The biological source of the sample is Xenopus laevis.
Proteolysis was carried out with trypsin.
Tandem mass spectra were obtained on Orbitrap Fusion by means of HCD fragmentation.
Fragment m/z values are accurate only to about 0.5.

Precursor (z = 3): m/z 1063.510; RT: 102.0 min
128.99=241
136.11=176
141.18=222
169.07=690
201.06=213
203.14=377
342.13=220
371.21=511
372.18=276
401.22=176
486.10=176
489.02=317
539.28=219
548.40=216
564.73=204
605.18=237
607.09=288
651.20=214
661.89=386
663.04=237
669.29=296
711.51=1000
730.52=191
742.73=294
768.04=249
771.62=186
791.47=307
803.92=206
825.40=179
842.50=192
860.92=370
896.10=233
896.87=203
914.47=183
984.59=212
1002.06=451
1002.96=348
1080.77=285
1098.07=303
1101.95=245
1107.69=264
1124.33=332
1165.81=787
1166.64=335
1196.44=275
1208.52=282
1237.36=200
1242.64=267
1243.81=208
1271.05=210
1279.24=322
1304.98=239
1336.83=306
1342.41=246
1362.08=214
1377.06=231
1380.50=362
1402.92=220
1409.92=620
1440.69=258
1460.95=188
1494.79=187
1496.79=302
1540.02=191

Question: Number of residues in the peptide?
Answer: 29 residues long.

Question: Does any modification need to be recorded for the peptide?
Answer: No.

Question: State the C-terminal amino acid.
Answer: Alanine, i.e. A.

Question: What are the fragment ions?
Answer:
- 203.14: y2
- 371.21: y4
- 486.10: b4
- 730.52: b6
- 548.40: b9++
- 1208.52: b10
- 661.89: b11++
- 711.51: b12++
- 768.04: b13++
- 860.92: b15++
- 1002.06: b18++
- 1165.81: b21++
- 1409.92: b25++
- 128.99: a1
- 605.18: b10++ or a5
- 803.92: b14++ or b22-H2O+++

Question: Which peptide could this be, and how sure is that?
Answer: REEAFPHEVINVLADAPNPDDPEDFPALA (prob. 0.99)

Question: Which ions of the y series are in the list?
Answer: y2 and y4.

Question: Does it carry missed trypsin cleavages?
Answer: The number of missed sites is 1: after R1.

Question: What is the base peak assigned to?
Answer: You are looking at b12++ at m/z 711.51, which corresponds to the first 12 residues (REEAFPHEVINV), charge 2+.